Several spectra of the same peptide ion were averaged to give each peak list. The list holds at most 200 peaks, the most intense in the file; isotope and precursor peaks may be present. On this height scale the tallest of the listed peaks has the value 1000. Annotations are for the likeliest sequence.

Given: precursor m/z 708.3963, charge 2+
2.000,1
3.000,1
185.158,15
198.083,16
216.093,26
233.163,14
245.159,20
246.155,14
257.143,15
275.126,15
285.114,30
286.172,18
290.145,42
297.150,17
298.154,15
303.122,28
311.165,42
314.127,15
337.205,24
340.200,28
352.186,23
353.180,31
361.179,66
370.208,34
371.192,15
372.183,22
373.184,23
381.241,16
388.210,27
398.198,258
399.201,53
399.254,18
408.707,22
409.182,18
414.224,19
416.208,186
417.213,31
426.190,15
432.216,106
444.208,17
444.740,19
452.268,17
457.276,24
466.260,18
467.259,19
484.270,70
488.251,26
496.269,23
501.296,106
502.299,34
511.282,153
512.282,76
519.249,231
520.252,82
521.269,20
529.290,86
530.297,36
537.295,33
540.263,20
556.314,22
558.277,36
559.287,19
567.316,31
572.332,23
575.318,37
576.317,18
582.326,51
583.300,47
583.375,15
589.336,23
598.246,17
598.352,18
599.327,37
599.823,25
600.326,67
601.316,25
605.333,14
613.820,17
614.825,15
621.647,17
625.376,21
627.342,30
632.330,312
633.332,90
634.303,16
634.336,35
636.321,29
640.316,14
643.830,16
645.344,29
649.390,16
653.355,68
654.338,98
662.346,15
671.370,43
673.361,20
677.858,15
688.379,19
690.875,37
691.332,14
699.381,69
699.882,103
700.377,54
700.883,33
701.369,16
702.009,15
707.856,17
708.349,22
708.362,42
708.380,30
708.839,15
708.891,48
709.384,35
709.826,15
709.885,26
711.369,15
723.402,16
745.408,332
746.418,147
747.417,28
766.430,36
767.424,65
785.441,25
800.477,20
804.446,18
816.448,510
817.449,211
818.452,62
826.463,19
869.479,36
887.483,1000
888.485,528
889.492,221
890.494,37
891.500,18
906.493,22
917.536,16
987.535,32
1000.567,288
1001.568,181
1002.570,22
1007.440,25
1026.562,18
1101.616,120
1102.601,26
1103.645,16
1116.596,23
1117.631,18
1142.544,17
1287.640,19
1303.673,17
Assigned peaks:
  290.145 y2
  361.179 y3
  432.216 y4
  519.249 y5
  632.330 y6
  745.408 y7
  816.448 y8
  887.483 y9
  1000.567 y10
  1101.616 y11
  416.208 b4
  529.290 b5
  600.326 b6
  671.370 b7
  869.479 y9-18
  599.327 y12-18^2+
  297.150 b3-18
  398.198 b4-18
  511.282 b5-18
  582.326 b6-18
  583.300 b6-17
  653.355 b7-18
  654.338 b7-17
  766.430 b8-18
  767.424 b8-17
  388.210 a4
  501.296 a5
  572.332 a6
  699.381 precursor-18^2+
  699.882 precursor-17^2+
  708.380 precursor^2+
  198.083 NT-18 internal
  216.093 NT internal
  285.114 SNT-18 internal
  286.172 TIA internal
  303.122 SNT internal
  399.201 b4-18 M+1
  417.213 b4 M+1
  502.299 a5 M+1
  512.282 b5-18 M+1
  520.252 y5 M+1
  530.297 b5 M+1
  599.823 y12-18^2+ M+1
  633.332 y6 M+1
  634.336 y6 M+2
  700.377 precursor-17^2+ M+1
  700.883 precursor-17^2+ M+2
  708.891 precursor^2+ M+1
  709.384 precursor^2+ M+2
  709.885 precursor^2+ M+3
  746.418 y7 M+1
  747.417 y7 M+2
  817.449 y8 M+1
  818.452 y8 M+2
  888.485 y9 M+1
  889.492 y9 M+2
  890.494 y9 M+3
  1001.568 y10 M+1
  1002.570 y10 M+2
  1102.601 y11 M+1
Proposed peptide: LSNTIAALLSAADR - very strong
Mods: none; Elemental formula: C60H106N18O21; Monoisotopic mass: 1414.7780 Da; Bond coverage: 10 of 13; Residues the ladder does not order: L1-N3, D13-R14

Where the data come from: The analysed material came from Zea mays. Fragmentation type: CID.